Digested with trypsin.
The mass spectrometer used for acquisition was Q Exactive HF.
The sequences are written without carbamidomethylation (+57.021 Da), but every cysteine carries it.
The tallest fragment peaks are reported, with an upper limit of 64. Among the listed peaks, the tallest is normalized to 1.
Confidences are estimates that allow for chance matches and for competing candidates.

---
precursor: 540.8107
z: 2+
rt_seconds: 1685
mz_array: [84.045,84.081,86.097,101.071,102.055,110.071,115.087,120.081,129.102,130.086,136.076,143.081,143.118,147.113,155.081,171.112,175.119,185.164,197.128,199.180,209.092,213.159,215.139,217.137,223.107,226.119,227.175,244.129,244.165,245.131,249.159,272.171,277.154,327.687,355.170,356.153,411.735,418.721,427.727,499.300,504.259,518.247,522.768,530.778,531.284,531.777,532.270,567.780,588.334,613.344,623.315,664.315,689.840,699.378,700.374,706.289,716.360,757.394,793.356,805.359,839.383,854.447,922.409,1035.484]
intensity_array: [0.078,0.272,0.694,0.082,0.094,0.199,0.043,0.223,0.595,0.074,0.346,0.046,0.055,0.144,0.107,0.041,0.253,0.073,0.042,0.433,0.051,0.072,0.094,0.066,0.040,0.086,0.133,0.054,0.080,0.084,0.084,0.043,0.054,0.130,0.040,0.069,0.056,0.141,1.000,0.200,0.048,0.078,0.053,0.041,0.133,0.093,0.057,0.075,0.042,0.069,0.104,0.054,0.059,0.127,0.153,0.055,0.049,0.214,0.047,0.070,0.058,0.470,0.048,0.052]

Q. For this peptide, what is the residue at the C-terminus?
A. R = arginine.

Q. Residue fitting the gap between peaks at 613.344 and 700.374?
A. A gap of 87.030 fits serine (S), residue mass 87.032.

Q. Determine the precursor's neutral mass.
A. Neutral mass: 1079.607 Da; formula: (m/z − 1.00728) × 2.

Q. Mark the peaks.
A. y(1) +R 175.119; y(4) +PQV 499.300; y(5) +N 613.344; y(6) +S 700.374; y(7) +G 757.394; y(8) +P 854.447; y(8)^2+ 427.727; b(2) +II 227.175; y(8)-H2O^2+ 418.721; a(2) 199.180; internal PG 155.081; internal PQ 226.119; internal PGSN 356.153; imm(Q-NH3) 84.045; imm(L/I) 86.097; imm(Q) 101.071

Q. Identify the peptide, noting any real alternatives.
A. IIPGSNPQVR
Estimated probability: 0.99
Other contenders: none

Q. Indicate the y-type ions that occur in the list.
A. y1, y4, y5, y6, y7 and y8.

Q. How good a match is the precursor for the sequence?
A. Taking 540.8116 as the calculated m/z, the error equals -1.8 ppm.